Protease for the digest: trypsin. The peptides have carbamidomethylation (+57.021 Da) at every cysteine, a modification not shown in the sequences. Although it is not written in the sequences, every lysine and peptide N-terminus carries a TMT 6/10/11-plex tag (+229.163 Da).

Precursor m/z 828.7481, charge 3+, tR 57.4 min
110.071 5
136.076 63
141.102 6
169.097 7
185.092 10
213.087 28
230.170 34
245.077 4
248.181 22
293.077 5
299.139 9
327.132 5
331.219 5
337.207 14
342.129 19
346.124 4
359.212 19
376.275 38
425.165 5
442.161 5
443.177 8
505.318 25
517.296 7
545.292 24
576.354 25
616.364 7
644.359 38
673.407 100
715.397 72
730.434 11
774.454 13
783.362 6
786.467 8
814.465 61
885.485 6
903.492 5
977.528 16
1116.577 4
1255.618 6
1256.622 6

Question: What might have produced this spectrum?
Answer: EWVAVYYDNPDETPAEK
Confidence: almost certain

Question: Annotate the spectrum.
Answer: y4 673.407 | b4 715.397 | Y immonium 136.076 | b5 814.465 | b3 644.359 | y1 376.275 | intact tag 230.170 | int(PD) 213.087 | y2 505.318 | y3 576.354 | b2 545.292 | b1 359.212 | int(PDE) 342.129 | b6 977.528 | y4++ 337.207 | y5 774.454 | int(PD-CO) 185.092 | int(YY-CO) 299.139 | int(PDET) 443.177 | a5 786.467 | int(PA) 169.097 | a3 616.364 | a2 517.296 | b8 isotope 1256.622 | int(PA-CO) 141.102 | y6-H2O 885.485 | b8 1255.618 | int(YYD) 442.161 | a1 331.219 | y6 903.492 | int(YY) 327.132 | int(DET) 346.124 | int(DE) 245.077

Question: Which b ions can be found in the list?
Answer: b1, b2, b3, b4, b5, b6 and b8.

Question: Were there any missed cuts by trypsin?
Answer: None present.

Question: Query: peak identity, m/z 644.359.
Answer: The ion b3 gives the peak at m/z 644.359; it corresponds to the first 3 residues (EWV), charge 1+.